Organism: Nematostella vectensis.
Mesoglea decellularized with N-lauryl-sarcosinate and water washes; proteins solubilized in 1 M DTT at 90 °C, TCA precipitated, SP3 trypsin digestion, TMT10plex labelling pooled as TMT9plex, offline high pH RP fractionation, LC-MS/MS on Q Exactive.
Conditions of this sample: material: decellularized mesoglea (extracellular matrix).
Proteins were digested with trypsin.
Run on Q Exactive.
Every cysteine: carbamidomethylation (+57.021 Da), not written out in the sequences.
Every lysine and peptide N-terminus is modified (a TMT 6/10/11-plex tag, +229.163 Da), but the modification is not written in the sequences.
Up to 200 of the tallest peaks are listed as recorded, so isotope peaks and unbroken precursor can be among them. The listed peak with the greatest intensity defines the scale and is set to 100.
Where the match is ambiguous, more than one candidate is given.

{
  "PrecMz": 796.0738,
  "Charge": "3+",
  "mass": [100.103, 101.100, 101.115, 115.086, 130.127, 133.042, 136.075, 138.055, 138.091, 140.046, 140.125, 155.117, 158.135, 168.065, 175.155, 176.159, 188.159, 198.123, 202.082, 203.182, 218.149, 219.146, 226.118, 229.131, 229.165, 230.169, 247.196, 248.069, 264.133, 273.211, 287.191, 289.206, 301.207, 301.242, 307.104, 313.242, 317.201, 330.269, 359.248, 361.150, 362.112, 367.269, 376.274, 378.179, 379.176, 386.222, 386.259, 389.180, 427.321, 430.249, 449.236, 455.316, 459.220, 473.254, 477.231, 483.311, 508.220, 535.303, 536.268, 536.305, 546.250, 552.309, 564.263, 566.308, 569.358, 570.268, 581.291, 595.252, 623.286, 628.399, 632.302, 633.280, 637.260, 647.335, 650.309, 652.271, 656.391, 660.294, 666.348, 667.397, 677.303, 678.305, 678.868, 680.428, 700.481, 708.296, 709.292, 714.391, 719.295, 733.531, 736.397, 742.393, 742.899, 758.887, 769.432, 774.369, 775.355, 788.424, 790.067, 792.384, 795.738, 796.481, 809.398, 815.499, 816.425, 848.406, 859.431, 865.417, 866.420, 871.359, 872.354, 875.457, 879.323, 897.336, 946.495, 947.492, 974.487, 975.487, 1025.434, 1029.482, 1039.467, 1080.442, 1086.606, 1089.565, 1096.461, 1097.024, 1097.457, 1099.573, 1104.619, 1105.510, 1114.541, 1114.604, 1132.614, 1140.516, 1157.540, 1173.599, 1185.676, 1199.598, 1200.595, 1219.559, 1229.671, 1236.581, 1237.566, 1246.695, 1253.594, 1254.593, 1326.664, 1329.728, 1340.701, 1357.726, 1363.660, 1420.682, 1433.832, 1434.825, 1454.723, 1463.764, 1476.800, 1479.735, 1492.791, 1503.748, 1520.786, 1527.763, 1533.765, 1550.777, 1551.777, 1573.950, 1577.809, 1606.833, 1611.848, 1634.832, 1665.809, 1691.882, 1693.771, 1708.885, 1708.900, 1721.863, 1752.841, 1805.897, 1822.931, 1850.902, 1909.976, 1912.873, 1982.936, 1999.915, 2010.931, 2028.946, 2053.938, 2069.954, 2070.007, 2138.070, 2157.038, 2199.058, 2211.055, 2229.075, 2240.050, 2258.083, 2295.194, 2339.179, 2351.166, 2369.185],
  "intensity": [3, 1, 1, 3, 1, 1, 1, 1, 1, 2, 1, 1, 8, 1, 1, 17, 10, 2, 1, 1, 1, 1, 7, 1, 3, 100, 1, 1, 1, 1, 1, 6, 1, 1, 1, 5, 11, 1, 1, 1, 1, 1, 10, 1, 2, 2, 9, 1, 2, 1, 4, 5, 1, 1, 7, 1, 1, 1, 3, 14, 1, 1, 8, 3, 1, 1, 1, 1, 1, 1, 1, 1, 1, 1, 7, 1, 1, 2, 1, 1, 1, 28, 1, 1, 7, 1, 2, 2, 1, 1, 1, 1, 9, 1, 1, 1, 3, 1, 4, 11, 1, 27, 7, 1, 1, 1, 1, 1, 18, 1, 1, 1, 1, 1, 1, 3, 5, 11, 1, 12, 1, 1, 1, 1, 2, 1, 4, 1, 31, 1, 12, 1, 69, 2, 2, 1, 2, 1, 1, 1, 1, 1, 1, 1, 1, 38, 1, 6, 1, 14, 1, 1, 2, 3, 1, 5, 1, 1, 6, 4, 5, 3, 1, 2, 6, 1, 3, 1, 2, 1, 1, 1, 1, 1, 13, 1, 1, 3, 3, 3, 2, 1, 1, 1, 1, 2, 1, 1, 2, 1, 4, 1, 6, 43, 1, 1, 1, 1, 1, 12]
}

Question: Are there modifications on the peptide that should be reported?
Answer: Modifications to report: none.

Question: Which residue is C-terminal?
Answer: Lysine (K)

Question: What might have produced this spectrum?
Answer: SCSNPKPQYGGSECK (very high, 99%)

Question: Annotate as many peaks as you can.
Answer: 133.042 Imm-C(cam); 136.075 Imm-Y; 198.123 internal PQ-CO; 202.082 internal SN; 226.118 internal PQ; 230.169 whole tag; 248.069 internal CS; 289.206 a1; 317.201 b1; 359.248 y1-NH3; 362.112 internal CSN; 376.274 y1; 389.180 internal PQY; 427.321 internal PK-CO; 449.236 a2; 455.316 internal PK; 459.220 b2-H2O; 477.231 b2; 536.268 a3; 536.305 y2; 546.250 b3-H2O; 564.263 b3; 569.358 internal NPK; 570.268 y8-H2O++; 647.335 y3-H2O; 650.309 a4; 656.391 internal SNPK; 660.294 b4-H2O; 678.305 b4; 680.428 internal PKPQ; 775.355 b5; 790.067 precursor-H2O+++; 809.398 y5; 848.406 y6-H2O; 866.420 y6; 946.495 y13-H2O++; 1029.482 y7; 1104.619 a6; 1114.604 b6-H2O; 1132.614 b6; 1140.516 y8-NH3; 1157.540 y8; 1229.671 b7; 1236.581 y9-H2O; 1237.566 y9-NH3; 1254.593 y9; 1329.728 a8; 1340.701 b8-NH3; 1357.726 b8; 1492.791 a9; 1503.748 b9-NH3; 1520.786 b9; 1577.809 b10; 1606.833 a11; 1611.848 y10; 1634.832 b11; 1691.882 y11-NH3; 1708.900 y11; 1721.863 b12; 1822.931 y12; 1850.902 b13; 1909.976 y13; 1982.936 a14; 2010.931 b14; 2070.007 y14

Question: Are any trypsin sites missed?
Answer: Zero.

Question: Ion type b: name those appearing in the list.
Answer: b1, b2, b3, b4, b5, b6, b7, b8, b9, b10, b11, b12, b13 and b14.